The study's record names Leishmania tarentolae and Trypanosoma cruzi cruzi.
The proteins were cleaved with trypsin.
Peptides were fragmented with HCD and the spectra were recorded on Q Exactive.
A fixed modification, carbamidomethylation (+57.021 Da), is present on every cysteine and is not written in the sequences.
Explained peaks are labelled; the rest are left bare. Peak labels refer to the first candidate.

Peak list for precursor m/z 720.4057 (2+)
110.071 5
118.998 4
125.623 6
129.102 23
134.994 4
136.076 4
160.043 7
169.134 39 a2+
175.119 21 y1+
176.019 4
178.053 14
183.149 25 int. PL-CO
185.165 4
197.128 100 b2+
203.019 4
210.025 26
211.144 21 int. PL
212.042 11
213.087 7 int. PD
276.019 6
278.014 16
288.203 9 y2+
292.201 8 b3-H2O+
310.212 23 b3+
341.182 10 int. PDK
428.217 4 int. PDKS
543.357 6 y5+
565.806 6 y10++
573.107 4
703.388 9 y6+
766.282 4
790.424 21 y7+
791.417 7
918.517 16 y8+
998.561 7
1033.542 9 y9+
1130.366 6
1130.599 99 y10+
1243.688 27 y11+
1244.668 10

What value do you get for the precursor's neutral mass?
1438.797 Da, from (m/z − 1.00728) × 2.

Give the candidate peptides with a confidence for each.
VPLPDKSCAAILR (confidence 0.85); else VPLPDKSCAALIR (confidence 0.10)